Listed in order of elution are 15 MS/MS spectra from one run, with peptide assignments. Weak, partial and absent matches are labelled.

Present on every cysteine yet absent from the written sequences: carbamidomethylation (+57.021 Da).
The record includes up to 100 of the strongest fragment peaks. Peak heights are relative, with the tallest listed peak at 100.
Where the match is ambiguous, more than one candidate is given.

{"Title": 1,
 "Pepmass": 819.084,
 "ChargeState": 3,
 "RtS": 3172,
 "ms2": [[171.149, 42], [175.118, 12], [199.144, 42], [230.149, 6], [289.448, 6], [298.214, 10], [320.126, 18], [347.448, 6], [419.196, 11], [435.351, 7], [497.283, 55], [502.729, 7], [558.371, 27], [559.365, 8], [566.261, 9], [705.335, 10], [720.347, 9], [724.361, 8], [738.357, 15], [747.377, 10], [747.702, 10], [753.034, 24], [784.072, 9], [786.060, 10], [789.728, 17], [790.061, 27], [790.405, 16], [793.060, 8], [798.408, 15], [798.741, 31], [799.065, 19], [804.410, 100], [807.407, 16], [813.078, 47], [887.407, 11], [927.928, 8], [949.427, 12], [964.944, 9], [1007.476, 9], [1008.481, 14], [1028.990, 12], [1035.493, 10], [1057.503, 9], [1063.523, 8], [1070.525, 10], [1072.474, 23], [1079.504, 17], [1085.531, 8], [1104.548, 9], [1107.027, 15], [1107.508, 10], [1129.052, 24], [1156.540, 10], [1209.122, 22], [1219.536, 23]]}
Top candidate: VVVTKENTTIVEGSGETDKIAAR plus a calcium ion in place of two protons (+37.947 Da), site not determined
Probability correct: 0.40
Lower-ranked matches: none
Marked peaks: a2 (171.149), y1 (175.118), b2 (199.144), b3 (298.214), y5 (558.371), y21 3+ (753.034), y22 3+ (786.060), prec-H2O 3+ (813.078), b18 2+ (949.427), y18 2+ (964.944), y19 2+ (1028.990), y20-H2O 2+ (1070.525), y20 2+ (1079.504), y11 (1104.548), y21 2+ (1129.052)

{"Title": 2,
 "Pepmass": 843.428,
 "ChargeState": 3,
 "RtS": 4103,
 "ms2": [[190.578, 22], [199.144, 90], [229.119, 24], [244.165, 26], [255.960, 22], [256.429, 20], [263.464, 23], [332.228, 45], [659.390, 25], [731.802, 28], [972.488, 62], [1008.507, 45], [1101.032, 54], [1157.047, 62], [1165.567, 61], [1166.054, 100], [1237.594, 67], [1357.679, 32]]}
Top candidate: VVEGEAGGITQHIGAYQIEEN[+0.9840]GKK
Probability correct: 0.60
Lower-ranked matches: none
Marked peaks: b2 (199.144), internal-VE (229.119), y3 (332.228), y18 2+ (972.488), y21 2+ (1101.032), y22-NH3 2+ (1157.047), y22 2+ (1165.567), y11 (1237.594)

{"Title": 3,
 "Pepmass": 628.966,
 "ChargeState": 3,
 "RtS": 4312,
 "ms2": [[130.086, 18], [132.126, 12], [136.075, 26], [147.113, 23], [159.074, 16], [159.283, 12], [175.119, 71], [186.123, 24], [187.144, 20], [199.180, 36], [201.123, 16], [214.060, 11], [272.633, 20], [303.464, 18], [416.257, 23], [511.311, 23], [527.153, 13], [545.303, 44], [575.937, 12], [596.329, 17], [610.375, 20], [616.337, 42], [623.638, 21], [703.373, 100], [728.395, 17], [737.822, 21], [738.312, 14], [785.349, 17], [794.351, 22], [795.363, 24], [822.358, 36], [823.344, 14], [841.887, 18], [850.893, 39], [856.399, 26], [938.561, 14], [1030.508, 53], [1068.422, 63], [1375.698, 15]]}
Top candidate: KFTQDSDMDLSAEIQR with an M+1 precursor
Probability correct: 0.90
Lower-ranked matches: none
Protein match: Acetyl-coenzyme A carboxylase carboxyl transferase subunit alpha (accA, A0ABM5LZV7)
Residues the ladder does not order: K1-D7, M8-D9, I14-Q15
Marked peaks: y1 (175.119), y3 (416.257), y4 (545.303), y5 (616.337), y6 (703.373), b7 (822.358), b9 (1068.422)

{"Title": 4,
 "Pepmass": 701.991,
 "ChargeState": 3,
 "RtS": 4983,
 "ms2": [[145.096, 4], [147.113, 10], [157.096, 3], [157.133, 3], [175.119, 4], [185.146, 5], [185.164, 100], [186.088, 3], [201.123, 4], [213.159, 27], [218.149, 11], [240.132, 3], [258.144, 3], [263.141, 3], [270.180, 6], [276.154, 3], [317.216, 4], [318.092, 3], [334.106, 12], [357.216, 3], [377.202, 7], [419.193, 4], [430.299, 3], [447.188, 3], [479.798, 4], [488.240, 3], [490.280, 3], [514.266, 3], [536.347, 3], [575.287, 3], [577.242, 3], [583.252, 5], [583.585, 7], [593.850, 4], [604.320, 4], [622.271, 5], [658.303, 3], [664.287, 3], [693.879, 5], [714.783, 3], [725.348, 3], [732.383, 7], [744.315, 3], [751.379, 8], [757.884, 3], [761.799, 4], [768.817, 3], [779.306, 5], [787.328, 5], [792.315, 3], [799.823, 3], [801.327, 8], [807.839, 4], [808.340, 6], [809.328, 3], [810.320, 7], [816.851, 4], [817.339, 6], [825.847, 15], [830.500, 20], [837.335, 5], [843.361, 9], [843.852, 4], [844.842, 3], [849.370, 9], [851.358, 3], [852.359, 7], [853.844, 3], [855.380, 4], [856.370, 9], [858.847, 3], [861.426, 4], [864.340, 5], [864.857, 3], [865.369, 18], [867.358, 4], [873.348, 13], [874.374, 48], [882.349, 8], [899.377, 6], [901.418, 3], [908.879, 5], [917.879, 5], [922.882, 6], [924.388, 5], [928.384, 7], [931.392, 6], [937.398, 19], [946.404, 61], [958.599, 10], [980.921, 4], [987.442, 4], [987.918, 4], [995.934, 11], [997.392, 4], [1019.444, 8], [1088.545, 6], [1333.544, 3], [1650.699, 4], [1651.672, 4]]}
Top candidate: LVGSPPGYVGYDEGGQLTEK, carrying a calcium ion in place of two protons (+37.947 Da) at an undetermined site
Probability correct: 0.90
Lower-ranked matches: none
Protein match: ClpC (BATR1942_19040, A0ABN3ZFB9)
Marked peaks: y1 (147.113), internal-VG (157.096), a2 (185.164), internal-GQ (186.088), b2 (213.159), y2-H2O (258.144), b3 (270.180), y2 (276.154), b4 (357.216), y3 (377.202), y4 (490.280), internal-PPGYV (514.266), y7 (732.383), y14-NH3 2+ (768.817), y15-H2O 2+ (816.851), y15-NH3 2+ (817.339), y15 2+ (825.847), y8 (861.426), y16-H2O 2+ (865.369), y16 2+ (874.374), y17-H2O 2+ (908.879), y17 2+ (917.879), y18-H2O 2+ (937.398), y18 2+ (946.404), y19 2+ (995.934), y9-NH3 (997.392), y12 (1333.544), y15 (1650.699)

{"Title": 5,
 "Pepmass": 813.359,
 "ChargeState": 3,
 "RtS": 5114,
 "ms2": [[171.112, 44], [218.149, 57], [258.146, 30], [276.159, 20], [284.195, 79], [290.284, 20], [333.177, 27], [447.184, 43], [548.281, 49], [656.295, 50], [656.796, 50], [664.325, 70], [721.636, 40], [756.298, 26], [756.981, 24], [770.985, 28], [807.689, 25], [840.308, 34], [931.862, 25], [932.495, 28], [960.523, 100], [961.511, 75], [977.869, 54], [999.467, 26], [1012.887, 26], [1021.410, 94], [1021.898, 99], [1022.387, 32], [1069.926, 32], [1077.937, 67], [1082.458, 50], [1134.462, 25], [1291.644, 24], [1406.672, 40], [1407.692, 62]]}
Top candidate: GIILSGGPNSVYDEGSFRCDEK with a calcium ion in place of two protons (+37.947 Da) (unlocalised)
Probability correct: 0.40
Lower-ranked matches: none
Marked peaks: b2 (171.112), y2-H2O (258.146), y2 (276.159), b3 (284.195), prec-NH3 3+ (807.689), y17 2+ (977.869), y18-NH3 2+ (1012.887), y18 2+ (1021.410), y19 2+ (1077.937), y20 2+ (1134.462)

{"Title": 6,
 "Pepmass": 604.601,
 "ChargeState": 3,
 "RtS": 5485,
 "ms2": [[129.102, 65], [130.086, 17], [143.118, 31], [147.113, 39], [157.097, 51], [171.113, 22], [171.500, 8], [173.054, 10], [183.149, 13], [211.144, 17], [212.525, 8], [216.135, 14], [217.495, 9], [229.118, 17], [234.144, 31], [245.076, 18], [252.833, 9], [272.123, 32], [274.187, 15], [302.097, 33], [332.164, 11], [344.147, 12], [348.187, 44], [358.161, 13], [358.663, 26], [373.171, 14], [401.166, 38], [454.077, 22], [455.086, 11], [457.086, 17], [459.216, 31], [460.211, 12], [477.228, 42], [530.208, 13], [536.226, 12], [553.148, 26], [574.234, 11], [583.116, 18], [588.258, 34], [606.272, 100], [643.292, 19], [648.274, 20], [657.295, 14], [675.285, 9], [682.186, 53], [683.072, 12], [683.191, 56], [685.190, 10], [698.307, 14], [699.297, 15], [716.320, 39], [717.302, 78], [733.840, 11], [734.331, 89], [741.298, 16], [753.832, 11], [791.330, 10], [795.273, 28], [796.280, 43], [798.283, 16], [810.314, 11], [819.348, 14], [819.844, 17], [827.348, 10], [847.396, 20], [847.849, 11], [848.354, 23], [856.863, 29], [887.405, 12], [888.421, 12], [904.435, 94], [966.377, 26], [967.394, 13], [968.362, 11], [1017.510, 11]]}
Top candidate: VGDEVEIIGLQEENSK and an iron(III) ion in place of three protons (+52.911 Da), position not fixed by the fragments
Probability correct: 0.90
Lower-ranked matches: none
Protein match: Elongation factor Tu (tuf, A0ABN3ZL50)
Marked peaks: a2 (129.102), y1-NH3 (130.086), internal-IG-CO (143.118), y1 (147.113), b2 (157.097), internal-IG (171.113), internal-GD (173.054), y2-H2O (216.135), internal-VE (229.118), y2 (234.144), b3 (272.123), y3 (348.187), y6-H2O 2+ (358.663), b4 (454.077), y4-H2O (459.216), y4 (477.228), b5 (553.148), y5-H2O (588.258), y5 (606.272), b6 (682.186), y6-H2O (716.320), y6-NH3 (717.302), y6 (734.331), b7 (795.273), y14-H2O 2+ (819.348), y14-NH3 2+ (819.844), y15-H2O 2+ (847.849), y15-NH3 2+ (848.354), y15 2+ (856.863), y8-NH3 (887.405), y8 (904.435), y9 (1017.510)

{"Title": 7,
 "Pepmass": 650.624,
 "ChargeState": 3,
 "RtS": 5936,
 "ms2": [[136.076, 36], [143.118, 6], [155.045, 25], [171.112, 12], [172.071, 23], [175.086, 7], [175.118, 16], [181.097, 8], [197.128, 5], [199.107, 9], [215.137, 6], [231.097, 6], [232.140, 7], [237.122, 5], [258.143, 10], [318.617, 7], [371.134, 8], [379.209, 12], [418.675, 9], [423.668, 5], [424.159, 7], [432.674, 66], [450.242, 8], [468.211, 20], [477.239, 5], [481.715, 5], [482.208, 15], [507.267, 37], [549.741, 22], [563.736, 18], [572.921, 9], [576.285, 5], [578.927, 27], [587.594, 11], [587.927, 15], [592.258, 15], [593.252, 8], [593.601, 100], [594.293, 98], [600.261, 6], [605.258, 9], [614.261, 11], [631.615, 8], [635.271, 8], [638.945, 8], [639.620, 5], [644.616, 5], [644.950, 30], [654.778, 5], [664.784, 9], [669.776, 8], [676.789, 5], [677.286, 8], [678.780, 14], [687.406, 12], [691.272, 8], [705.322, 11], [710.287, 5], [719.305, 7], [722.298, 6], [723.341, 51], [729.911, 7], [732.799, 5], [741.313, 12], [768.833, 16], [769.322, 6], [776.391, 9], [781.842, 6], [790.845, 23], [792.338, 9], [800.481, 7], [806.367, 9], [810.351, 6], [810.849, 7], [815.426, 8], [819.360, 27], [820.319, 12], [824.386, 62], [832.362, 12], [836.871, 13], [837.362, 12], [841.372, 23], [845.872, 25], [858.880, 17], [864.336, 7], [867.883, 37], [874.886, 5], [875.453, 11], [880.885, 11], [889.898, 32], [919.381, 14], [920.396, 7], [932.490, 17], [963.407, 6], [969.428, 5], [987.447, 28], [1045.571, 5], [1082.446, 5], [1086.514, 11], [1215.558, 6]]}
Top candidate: GNPTVEVEVYTESGAFGR with a calcium ion in place of two protons (+37.947 Da); the site is not settled
Probability correct: 0.90
Lower-ranked matches: none
Protein match: Enolase (eno, A0ABN3ZFQ3)
Marked peaks: Imm-Y (136.076), b2-NH3 (155.045), internal-PT-CO (171.112), b2 (172.071), y1 (175.118), internal-PT-H2O (181.097), internal-PT (199.107), internal-TE (231.097), y2 (232.140), y3 (379.209), y4 (450.242), y5 (507.267), y6-H2O (576.285), y16 3+ (593.601), y6 (594.293), y17 3+ (631.615), prec-H2O 3+ (644.616), prec-NH3 3+ (644.950), y7-H2O (705.322), y7 (723.341), y13-NH3 2+ (732.799), y13 2+ (741.313), y14-H2O 2+ (781.842), y14 2+ (790.845), y8-H2O (806.367), y8 (824.386), y15-H2O 2+ (832.362), y15 2+ (841.372), b8 (864.336), y16-H2O 2+ (880.885), y16 2+ (889.898), b9 (963.407), y9-H2O (969.428), y9 (987.447), y10 (1086.514), y11 (1215.558)

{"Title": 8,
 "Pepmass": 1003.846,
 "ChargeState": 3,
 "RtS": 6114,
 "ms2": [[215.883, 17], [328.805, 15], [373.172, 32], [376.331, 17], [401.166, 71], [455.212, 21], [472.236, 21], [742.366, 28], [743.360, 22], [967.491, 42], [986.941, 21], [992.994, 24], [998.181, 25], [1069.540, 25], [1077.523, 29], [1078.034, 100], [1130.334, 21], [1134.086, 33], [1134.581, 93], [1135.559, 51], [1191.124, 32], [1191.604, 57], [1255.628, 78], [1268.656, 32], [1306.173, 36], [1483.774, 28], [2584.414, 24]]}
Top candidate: VGDEVEIIGLQEEN[+0.9840]SKTTVTGVEMFRK
Probability correct: 0.75
Lower-ranked matches: VGDEVEIIGLQ[+0.9840]EENSKTTVTGVEMFRK - 0.15
Same sequence; the site is what is uncertain.
Protein match: Elongation factor Tu (tuf, A0ABN3ZL50)
Marked peaks (top candidate): a4 (373.172), b4 (401.166), b7 (742.366), y8 (967.491), y17 2+ (992.994), prec-NH3 3+ (998.181), y19-NH3 2+ (1069.540), y19 2+ (1078.034), y20 2+ (1134.581), y21 2+ (1191.124), y22 2+ (1255.628), y11 (1268.656), y13 (1483.774)

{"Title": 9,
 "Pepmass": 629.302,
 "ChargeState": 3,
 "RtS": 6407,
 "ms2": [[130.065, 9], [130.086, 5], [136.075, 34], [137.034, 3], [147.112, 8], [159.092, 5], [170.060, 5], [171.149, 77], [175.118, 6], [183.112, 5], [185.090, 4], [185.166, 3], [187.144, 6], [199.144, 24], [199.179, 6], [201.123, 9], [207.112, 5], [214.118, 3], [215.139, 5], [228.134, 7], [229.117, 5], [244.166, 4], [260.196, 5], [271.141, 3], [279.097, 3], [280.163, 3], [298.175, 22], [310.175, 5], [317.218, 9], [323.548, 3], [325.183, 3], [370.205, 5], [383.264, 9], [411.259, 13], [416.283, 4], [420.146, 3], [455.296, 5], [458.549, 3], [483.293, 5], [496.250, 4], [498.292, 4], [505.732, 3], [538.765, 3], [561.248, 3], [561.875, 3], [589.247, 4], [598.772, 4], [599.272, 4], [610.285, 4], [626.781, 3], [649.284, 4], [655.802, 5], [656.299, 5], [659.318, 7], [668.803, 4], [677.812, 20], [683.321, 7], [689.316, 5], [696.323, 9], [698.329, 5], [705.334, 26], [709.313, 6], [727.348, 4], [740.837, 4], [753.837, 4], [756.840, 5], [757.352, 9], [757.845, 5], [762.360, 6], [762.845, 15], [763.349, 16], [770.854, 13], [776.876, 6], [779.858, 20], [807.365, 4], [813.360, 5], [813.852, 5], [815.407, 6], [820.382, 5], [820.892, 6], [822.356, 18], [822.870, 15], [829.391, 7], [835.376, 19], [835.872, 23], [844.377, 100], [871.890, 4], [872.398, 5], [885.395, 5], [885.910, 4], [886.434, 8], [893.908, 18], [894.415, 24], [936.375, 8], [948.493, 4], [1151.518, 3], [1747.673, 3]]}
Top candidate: no reliable match

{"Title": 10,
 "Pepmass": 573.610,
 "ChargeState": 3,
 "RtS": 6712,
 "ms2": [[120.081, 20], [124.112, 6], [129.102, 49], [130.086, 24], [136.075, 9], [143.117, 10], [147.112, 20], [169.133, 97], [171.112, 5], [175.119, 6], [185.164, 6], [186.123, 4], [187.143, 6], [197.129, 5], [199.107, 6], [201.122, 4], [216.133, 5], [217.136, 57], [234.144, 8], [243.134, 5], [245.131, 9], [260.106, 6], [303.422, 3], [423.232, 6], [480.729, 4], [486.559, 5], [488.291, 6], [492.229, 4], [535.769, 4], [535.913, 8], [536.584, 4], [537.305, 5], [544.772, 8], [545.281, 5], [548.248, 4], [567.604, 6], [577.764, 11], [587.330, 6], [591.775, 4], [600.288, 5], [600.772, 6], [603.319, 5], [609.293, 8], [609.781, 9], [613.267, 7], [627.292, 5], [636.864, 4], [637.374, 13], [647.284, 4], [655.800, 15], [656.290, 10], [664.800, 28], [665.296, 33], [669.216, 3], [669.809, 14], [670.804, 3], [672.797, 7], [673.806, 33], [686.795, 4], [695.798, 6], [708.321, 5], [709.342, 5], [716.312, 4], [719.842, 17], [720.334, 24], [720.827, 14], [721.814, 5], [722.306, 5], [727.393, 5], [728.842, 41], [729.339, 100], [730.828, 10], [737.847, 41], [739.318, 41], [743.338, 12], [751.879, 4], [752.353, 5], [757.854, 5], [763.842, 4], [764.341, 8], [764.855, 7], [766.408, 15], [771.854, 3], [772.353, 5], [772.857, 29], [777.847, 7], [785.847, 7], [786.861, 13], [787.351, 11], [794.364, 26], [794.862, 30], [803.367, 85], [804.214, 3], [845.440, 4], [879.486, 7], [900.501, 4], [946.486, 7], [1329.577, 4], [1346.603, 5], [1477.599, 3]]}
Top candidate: LMQEEIFGPVVGFSK with a calcium ion in place of two protons (+37.947 Da) (unlocalised)
Probability correct: 0.90
Lower-ranked matches: none
Protein match: 1-pyrroline-5-carboxylate dehydrogenase (rocA, A0ABM5M4L2)
Marked peaks: Imm-F (120.081), y1-H2O (129.102), y1-NH3 (130.086), y1 (147.112), internal-PV-CO (169.133), internal-PV (197.129), y2-H2O (216.133), a2 (217.136), y2 (234.144), b2 (245.131), internal-MQ (260.106), y14 3+ (535.913), y5 (537.305), prec-H2O 3+ (567.604), y11-H2O 2+ (600.288), y11 2+ (609.293), y12-NH3 2+ (665.296), b5 (669.216), y13-H2O 2+ (728.842), y13-NH3 2+ (729.339), y13 2+ (737.847), y14-H2O 2+ (794.364), y14-NH3 2+ (794.862), y14 2+ (803.367)

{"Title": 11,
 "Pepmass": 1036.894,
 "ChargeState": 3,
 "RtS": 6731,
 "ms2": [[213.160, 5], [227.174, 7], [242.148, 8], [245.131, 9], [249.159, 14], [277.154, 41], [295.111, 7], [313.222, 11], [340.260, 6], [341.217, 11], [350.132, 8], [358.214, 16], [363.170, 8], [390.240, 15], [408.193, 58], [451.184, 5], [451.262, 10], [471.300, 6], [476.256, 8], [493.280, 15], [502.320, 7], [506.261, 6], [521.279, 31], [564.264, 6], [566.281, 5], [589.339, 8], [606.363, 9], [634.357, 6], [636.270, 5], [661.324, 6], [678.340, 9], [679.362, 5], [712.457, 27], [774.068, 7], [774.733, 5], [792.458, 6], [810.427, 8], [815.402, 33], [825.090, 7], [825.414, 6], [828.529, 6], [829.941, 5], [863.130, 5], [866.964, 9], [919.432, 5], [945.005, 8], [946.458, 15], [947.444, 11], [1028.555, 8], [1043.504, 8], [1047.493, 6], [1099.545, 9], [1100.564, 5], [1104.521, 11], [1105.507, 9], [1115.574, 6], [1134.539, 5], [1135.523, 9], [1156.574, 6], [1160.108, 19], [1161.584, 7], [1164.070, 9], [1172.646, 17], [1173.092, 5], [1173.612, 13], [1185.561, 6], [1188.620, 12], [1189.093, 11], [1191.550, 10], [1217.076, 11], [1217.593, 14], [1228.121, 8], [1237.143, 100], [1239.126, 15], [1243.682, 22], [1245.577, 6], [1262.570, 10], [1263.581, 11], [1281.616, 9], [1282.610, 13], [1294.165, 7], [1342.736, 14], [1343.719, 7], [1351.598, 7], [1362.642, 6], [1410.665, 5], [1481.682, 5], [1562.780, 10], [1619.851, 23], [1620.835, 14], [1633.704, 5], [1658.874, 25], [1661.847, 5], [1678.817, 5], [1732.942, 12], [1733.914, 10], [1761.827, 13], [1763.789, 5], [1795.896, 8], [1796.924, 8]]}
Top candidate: LYMLLPGPPSELHPMFENEAKPLLLEK with an M+2 precursor
Probability correct: 0.90
Lower-ranked matches: none
Protein match: Putative competence-damage inducible protein (cinA, A0ABM5LWH1)
Residues the ladder does not order: L1-Y2, P8-H13, P14-K21, P22-L23, L24-K27
Marked peaks: a2 (249.159), b2 (277.154), internal-LLL (340.260), internal-MLL (358.214), b3 (408.193), a4 (493.280), y4 (502.320), b4 (521.279), a5 (606.363), b5 (634.357), internal-PPSELH (661.324), y6 (712.457), y14 2+ (829.941), y20 2+ (1160.108), y21 2+ (1188.620), b21-H2O 2+ (1189.093), y22-H2O 2+ (1228.121), y22 2+ (1237.143), b23-H2O 2+ (1294.165), y14 (1658.874)

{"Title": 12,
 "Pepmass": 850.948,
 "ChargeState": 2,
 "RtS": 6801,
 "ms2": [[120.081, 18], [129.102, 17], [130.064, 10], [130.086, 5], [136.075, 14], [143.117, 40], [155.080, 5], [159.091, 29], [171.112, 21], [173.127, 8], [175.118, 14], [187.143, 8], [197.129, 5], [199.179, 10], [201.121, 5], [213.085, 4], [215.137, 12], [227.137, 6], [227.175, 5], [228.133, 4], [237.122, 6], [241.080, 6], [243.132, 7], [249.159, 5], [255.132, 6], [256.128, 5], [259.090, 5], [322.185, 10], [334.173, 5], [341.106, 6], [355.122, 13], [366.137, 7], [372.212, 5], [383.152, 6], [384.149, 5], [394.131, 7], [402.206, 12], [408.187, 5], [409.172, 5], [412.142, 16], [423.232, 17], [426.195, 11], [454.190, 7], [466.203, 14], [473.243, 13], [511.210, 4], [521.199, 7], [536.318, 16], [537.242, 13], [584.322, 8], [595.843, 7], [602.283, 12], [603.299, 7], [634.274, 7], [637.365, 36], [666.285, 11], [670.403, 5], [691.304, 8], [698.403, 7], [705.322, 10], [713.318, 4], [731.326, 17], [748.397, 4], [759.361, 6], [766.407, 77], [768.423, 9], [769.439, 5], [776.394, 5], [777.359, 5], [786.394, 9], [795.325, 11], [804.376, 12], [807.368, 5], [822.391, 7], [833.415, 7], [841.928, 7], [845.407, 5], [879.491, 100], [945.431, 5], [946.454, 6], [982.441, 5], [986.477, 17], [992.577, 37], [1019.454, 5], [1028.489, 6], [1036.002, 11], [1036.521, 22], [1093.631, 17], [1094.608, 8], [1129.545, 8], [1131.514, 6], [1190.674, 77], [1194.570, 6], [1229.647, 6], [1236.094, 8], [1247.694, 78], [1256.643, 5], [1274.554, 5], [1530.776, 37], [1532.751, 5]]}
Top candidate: AVN[-17.0265]GEGPTLIETLTFR
Probability correct: 0.70
Lower-ranked matches: none
Marked peaks: Imm-F (120.081), a2 (143.117), internal-GP (155.080), b2 (171.112), y1 (175.118), internal-TL-CO (187.143), internal-TL-H2O (197.129), internal-LI-CO (199.179), internal-TL (215.137), internal-LI (227.175), internal-IE (243.132), internal-GPT (256.128), y2 (322.185), internal-N[-17.0265]GEG (341.106), internal-VN[-17.0265]GE (383.152), y3 (423.232), a5 (426.195), b5 (454.190), b6 (511.210), y4 (536.318), y10 2+ (595.843), y5 (637.365), b8-H2O (691.304), y6-H2O (748.397), y6 (766.407), b9-H2O (804.376), b9 (822.391), prec-H2O 2+ (841.928), y7 (879.491), y8 (992.577), y9 (1093.631), y10 (1190.674), y11 (1247.694), y14 (1530.776)

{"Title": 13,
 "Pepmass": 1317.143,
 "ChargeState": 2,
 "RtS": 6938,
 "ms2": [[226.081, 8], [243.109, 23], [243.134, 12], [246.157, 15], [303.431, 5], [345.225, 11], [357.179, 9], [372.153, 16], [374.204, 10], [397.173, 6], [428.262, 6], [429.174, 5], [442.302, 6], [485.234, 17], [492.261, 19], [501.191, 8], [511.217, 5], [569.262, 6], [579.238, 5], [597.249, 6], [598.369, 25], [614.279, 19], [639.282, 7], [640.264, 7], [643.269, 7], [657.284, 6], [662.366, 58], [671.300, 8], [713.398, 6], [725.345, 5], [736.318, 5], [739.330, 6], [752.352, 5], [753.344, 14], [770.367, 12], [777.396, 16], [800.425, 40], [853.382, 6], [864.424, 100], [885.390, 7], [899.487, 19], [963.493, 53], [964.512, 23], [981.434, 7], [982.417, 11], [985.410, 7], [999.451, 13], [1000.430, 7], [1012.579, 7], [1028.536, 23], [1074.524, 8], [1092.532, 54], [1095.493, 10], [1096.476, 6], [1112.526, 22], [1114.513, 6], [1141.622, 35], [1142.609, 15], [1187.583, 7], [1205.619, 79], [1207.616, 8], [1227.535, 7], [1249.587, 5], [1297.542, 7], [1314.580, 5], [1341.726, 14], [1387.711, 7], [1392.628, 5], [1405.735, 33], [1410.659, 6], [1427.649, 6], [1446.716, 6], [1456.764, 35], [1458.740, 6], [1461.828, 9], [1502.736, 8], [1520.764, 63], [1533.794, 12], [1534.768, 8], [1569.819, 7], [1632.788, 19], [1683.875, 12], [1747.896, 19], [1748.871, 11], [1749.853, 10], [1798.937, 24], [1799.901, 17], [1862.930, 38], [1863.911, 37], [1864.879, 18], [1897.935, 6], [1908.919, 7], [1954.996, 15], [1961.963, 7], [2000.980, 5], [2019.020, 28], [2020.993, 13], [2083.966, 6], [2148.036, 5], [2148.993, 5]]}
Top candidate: IENQEGVDNIDSILEVSDGLM[+15.9949]VAR with an M+1 precursor
Probability correct: 0.99
Lower-ranked matches: none
Protein match: Pyruvate kinase (BATR1942_12375, A0ABM5M011)
Residues the ladder does not order: I1-E2, G19-L20, A23-R24
Marked peaks: internal-NQ (243.109), b2 (243.134), y2 (246.157), y3 (345.225), b3 (357.179), internal-ENQ (372.153), y4-CH4SO (428.262), internal-NQEG (429.174), b4 (485.234), y4 (492.261), internal-ENQE (501.191), b5-NH3 (597.249), y6-CH4SO (598.369), b5 (614.279), y6 (662.366), b6 (671.300), y7-CH4SO (713.398), b7-H2O (752.352), b7-NH3 (753.344), b7 (770.367), y7 (777.396), y8-CH4SO (800.425), y8 (864.424), b8 (885.390), y9 (963.493), b9-H2O (981.434), b9-NH3 (982.417), b9 (999.451), y10-CH4SO (1028.536), y20 2+ (1074.524), y10 (1092.532), b10-NH3 (1095.493), b10 (1112.526), y11-CH4SO (1141.622), y11 (1205.619), b11 (1227.535), b12-NH3 (1297.542), b12 (1314.580), y13-H2O (1387.711), y13 (1405.735), b13-NH3 (1410.659), b13 (1427.649), y14-CH4SO (1456.764), y14-H2O (1502.736), y14 (1520.764), y16 (1747.896), y17 (1862.930), y18 (1961.963), y19-H2O (2000.980), y19 (2019.020), y20 (2148.036)

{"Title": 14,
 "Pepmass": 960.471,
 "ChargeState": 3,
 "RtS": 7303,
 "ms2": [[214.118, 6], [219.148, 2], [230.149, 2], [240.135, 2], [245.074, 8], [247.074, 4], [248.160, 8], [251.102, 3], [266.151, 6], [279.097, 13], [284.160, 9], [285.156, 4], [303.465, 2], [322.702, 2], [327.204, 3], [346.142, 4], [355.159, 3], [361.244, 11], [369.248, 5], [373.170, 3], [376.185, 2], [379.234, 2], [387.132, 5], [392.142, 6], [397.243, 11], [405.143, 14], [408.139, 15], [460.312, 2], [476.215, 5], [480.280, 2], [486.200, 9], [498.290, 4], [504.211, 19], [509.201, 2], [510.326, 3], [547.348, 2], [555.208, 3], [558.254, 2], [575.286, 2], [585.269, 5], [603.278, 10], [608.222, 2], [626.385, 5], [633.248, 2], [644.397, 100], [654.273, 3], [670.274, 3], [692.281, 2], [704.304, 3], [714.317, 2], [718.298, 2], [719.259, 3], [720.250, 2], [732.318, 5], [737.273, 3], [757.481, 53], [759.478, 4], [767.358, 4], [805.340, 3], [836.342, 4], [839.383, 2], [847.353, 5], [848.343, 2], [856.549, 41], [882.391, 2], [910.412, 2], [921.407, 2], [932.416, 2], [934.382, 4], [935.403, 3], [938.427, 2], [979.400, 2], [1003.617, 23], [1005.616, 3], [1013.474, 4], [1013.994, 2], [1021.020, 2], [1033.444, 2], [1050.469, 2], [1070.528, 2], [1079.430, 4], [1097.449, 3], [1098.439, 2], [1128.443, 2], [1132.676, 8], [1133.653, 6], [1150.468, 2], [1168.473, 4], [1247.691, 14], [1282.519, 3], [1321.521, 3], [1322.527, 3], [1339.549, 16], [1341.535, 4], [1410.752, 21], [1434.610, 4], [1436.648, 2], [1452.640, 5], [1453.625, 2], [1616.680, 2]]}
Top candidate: SAMDVVEDSYANGIYDEFVIP[+15.9949]SVITK with an M+1 precursor
Probability correct: 0.70
Lower-ranked matches: SAM[+15.9949]DVVEDSYANGIYDEFVIPSVITK with an M+1 precursor - 0.15
Same sequence; the site is what is uncertain.
Protein match: 2,3-bisphosphoglycerate-independent phosphoglycerate mutase (gpmI, A0ABN3ZDW6)
Marked peaks (top candidate): y2-H2O (230.149), y2 (248.160), internal-NGI (285.156), internal-MDV (346.142), y3 (361.244), internal-EFV (376.185), b4-H2O (387.132), internal-DEF (392.142), b4 (405.143), internal-YDE (408.139), y4 (460.312), a5 (476.215), b5-H2O (486.200), b5 (504.211), y5 (547.348), internal-YDEF (555.208), a6 (575.286), b6-H2O (585.269), b6 (603.278), b7-H2O (714.317), b7 (732.318), b8 (847.353), b9 (934.382), b10-H2O (1079.430), b10 (1097.449), b11-H2O (1150.468), b11 (1168.473), b12 (1282.519), b13-H2O (1321.521), b13-NH3 (1322.527), b13 (1339.549), b14-H2O (1434.610), b14 (1452.640)

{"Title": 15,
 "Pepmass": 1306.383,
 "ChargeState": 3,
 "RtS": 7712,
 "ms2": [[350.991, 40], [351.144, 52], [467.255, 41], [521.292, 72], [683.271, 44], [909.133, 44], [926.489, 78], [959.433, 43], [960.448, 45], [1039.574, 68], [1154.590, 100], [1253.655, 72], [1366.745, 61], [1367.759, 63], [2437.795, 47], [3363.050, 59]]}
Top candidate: VSVIGAGFTGATTAFLTAQKELADVVLVDIPQLENPTK with an M+3 precursor
Probability correct: 0.60
Lower-ranked matches: none
Marked peaks: y8 (926.489), y9 (1039.574), y10 (1154.590), y11 (1253.655), y12 (1366.745), y25-H2O 2+ (1367.759)

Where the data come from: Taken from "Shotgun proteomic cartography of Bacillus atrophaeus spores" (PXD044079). The sample material stems from Bacillus atrophaeus ATCC 9372. Recorded for this sample: strain: ATCC 9372; material: spores; extract: SDS-PAGE single band, trypsin digest. The protein sample was treated with trypsin for digestion. MS used: Q Exactive HF.